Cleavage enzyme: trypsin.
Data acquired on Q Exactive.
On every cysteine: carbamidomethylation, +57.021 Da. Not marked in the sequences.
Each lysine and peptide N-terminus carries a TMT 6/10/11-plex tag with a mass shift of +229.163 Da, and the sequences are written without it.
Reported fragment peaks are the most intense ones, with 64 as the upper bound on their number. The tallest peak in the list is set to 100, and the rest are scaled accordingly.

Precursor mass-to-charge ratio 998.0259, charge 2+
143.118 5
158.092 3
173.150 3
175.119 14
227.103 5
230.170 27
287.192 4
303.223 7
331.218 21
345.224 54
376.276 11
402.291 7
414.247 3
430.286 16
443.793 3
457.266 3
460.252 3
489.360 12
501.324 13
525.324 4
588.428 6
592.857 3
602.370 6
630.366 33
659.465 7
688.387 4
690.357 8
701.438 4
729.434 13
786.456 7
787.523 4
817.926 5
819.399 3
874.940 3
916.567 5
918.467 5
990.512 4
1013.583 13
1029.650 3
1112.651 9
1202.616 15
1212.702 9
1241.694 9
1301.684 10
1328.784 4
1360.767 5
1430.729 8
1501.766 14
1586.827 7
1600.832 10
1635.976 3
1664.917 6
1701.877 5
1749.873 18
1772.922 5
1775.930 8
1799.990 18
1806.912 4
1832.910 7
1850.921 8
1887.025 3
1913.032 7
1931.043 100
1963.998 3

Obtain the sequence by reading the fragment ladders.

The precursor sits at m/z 998.0259 with charge 2+, so the neutral mass is 1994.037 Da.

Series: y; read from: C-terminus; start: water plus a proton (19.018):
y1 175.119: +156.101 = R
y3 345.224: +170.105 = a gap (could be A + V, or G + L/I, in either order)
y4 460.252: +115.028 = D
Remaining mass between the last y ion and MH+: 1534.79 = a gap (residues unknown)

The b-ion series, read from the N-terminus, with a start of 1.007 (one proton):
b1 331.218: +330.211 = T with the terminal +229.16
b2 430.286: +99.068 = V
b3 501.324: +71.038 = A
b4 630.366: +129.042 = E
b5 729.434: +99.068 = V
b6 786.456: +57.022 = G
b8 1013.583: +227.127 = a gap (could be A + R, or L/I + N, or Q + V, in either order)
b9 1112.651: +99.068 = V
b10 1241.694: +129.043 = E

The complement of y 460.252 lies 294.11 from b 1241.694: a gap (could be F + M(+15.99), or M + Y, in either order)

Reading, N- to C-terminus: TVAEVG[227.127]VE[294.11]D[170.105]R (unresolved stretches are given as masses).

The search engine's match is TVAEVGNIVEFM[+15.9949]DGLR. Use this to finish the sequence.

227.127 Da is NI, whose residues add up to 227.127.
294.11 Da is FM[+15.9949], whose residues add up to 294.104.
170.105 Da is GL, whose residues add up to 170.106.
Its calculated mass is 1994.035 Da, and the precursor gives 1994.037.

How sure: 0.99
Marked peaks: 345.224 = y3, 630.366 = b4, 230.170 = intact tag, 331.218 = b1, 430.286 = b2, 1202.616 = y11-64, 175.119 = y1, 1501.766 = y14-64, 729.434 = b5, 501.324 = b3, 1013.583 = b8, 1301.684 = y12-64, 1600.832 = y15-64, 1112.651 = b9, 1241.694 = b10, 690.357 = y6-64, 1430.729 = y13-64, 303.223 = a1, 1586.827 = b13-64, 786.456 = b6, 402.291 = a2, 602.370 = a4, 918.467 = y8-64, 701.438 = a5, 158.092 = y1-17, 460.252 = y4, 819.399 = y7-64